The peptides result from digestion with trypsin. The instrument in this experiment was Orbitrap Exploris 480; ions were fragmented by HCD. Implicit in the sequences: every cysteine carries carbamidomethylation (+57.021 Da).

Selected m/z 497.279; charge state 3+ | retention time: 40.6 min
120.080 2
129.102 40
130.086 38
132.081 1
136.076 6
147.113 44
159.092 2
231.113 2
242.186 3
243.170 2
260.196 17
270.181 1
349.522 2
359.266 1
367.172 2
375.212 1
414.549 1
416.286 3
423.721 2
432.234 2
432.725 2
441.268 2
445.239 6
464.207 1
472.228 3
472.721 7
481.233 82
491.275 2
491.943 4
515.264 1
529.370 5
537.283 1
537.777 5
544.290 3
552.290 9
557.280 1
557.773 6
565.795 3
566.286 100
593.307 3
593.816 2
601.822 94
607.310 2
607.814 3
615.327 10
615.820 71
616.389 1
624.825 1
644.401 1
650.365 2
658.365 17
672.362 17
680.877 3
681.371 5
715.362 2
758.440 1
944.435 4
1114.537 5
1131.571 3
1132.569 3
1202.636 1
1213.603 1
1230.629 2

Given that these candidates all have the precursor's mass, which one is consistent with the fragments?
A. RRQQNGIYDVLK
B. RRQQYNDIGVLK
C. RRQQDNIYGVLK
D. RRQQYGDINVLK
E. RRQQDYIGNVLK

B = RRQQYNDIGVLK. b and y ions that find a matching peak: 9 for A, 16 for B, 11 for C, 10 for D and 9 for E.

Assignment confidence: 0.99
Explained peaks: 566.286 b9++, 481.233 b7++, 615.820 b10++, 147.113 y1, 129.102 y1-H2O, 130.086 y1-NH3, 658.365 y11-H2O++, 260.196 y2, 672.362 b11++, 472.721 b7-NH3++, 557.773 b9-NH3++, 136.076 Y immonium, 537.777 b8++, 1114.537 b9-NH3, 529.370 y5, 944.435 b7-NH3, 472.228 b7-H2O++, 242.186 y2-H2O, 1132.569 b9 iso1, 1131.571 b9, 607.814 b10-NH3++ iso1, 416.286 y4, 607.310 b10-NH3++, 423.721 b6++, 1230.629 b10, 715.362 b5-NH3, 491.275 prec-H2O+++, 441.268 b3, 243.170 y2-NH3, 758.440 y7, 270.181 IGV internal, 644.401 y6, 557.280 b9-H2O++, 359.266 y3, 1202.636 a10, 1213.603 b10-NH3